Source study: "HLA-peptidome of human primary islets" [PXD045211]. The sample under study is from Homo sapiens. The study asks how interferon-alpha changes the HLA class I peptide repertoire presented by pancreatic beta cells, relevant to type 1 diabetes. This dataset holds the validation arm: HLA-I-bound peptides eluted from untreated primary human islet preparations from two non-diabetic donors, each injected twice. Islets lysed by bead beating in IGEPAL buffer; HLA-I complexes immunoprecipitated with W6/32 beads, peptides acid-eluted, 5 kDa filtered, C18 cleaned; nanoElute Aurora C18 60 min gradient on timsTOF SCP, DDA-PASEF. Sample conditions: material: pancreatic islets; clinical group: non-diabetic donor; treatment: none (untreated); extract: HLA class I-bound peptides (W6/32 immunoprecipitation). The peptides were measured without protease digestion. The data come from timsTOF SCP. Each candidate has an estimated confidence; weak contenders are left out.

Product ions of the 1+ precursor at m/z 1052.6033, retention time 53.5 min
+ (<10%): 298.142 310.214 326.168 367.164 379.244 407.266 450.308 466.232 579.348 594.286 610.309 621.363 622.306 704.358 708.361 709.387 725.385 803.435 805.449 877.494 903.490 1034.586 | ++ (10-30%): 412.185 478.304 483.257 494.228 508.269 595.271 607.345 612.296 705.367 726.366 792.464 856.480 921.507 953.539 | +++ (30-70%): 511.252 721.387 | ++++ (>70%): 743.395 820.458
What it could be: {"VPLPAENVTI": "99%"}
Modified residues: none | Molecular formula: C48H81N11O15 | Calculated monoisotopic mass: 1051.5914 Da | Bond coverage: 9 of 9 | Protein's organism: Homo sapiens | Residues the ladder does not order: none
Peaks accounted for: 298.142 [internal-PAE] | 310.214 [b3] | 407.266 [b4] | 412.185 [internal-PAEN] | 450.308 [a5] | 478.304 [b5] | 511.252 [internal-PAENV] | 579.348 [a6] | 607.345 [b6] | 612.296 [internal-PAENVT] | 704.358 [b7-NH3] | 721.387 [b7] | 725.385 [y7-H2O] | 726.366 [y7-NH3] | 743.395 [y7] | 792.464 [a8] | 803.435 [b8-NH3] | 820.458 [b8] | 856.480 [y8] | 903.490 [b9-H2O] | 921.507 [b9] | 953.539 [y9] | 1034.586 [p-H2O]